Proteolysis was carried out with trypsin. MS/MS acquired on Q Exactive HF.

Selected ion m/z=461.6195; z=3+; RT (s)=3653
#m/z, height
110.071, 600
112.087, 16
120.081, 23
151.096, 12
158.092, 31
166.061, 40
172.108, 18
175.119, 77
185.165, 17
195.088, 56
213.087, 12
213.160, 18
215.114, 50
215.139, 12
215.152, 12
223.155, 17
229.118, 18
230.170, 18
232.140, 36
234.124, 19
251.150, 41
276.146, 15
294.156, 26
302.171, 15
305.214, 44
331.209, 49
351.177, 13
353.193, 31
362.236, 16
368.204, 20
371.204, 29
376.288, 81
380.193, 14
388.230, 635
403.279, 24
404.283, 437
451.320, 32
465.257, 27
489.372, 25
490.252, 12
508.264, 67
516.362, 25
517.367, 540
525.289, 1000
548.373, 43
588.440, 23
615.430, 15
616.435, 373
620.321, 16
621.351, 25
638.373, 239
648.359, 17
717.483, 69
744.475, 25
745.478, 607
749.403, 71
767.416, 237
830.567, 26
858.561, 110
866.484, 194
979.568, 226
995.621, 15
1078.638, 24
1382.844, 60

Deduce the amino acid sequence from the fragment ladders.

The 3+ precursor ion, m/z 461.6195, has neutral mass 1381.837 Da.

y series, read from the C-terminus, beginning at water plus a proton (19.018):
y1 175.119: +156.101 = R
y2 232.140: +57.021 = G
y3 331.209: +99.069 = V
y4 388.230: +57.021 = G
y5 525.289: +137.059 = H
y6 638.373: +113.084 = L/I
y7 767.416: +129.043 = E
y8 866.484: +99.068 = V
y9 979.568: +113.084 = L/I
Delta mass, final y ion to intact peptide (MH+): 403.28 = V with the terminal +304.21

Series: b; read from: N-terminus; start: a proton (1.007):
b1 404.283: +403.276 = V with the terminal +304.21
b2 517.367: +113.084 = L/I
b3 616.435: +99.068 = V
b4 745.478: +129.043 = E
b5 858.561: +113.083 = L/I
b6 995.621: +137.060 = H

The match is (tmtpro)-VIVEIHGVGR (calculated mass 1381.837 Da). The mass differences alone cannot distinguish L from I.

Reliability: 0.99
Peak identities:
175.119 → y1
232.140 → y2
331.209 → y3
388.230 → y4
525.289 → y5
638.373 → y6
767.416 → y7
866.484 → y8
979.568 → y9
404.283 → b1
517.367 → b2
616.435 → b3
745.478 → b4
858.561 → b5
995.621 → b6
158.092 → y1-NH3
215.114 → y2-NH3
371.204 → y4-NH3
508.264 → y5-NH3
621.351 → y6-NH3
749.403 → y7-H2O
376.288 → a1
489.372 → a2
588.440 → a3
717.483 → a4
830.567 → a5
1382.844 → precursor
185.165 → int. IV-CO
195.088 → int. HG
213.160 → int. IV
223.155 → int. IH-CO
229.118 → int. VE
251.150 → int. IH
294.156 → int. HGV
351.177 → int. HGVG
380.193 → int. EIH
110.071 → imm H
112.087 → imm R-NH3
305.214 → cleaved tag